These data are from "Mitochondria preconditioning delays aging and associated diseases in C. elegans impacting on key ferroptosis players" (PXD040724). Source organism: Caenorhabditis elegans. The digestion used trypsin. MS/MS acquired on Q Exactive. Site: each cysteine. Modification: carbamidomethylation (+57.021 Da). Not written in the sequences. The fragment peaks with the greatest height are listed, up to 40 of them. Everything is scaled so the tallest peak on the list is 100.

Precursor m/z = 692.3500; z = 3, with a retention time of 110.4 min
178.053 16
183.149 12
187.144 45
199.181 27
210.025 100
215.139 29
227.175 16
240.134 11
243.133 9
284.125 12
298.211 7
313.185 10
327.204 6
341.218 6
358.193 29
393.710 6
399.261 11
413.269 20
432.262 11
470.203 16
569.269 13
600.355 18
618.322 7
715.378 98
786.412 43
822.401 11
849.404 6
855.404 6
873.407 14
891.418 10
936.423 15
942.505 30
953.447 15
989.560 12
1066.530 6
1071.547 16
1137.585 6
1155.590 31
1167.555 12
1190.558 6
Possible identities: {"EKQQEFTIEGVAPGEWVK": "90%"}
Modified residues: none | Monoisotopic mass: 2074.0371 Da | Explained intensity: 43% | Protein: Puromycin-sensitive aminopeptidase (pam-1, Q4TT88) | Observed mass: 2074.028 Da
Matched peaks:
- y3, 432.262
- y5, 618.322
- y6, 715.378
- y6 2+, 358.193
- y7, 786.412
- y7 2+, 393.710
- y9, 942.505
- y10, 1071.547
- b7, 891.418
- b10, 1190.558
- b15 2+, 822.401
- b2-H2O, 240.134
- b7-H2O, 873.407
- PGE internal, 284.125
- PGEW internal, 470.203
- PGEWV internal, 569.269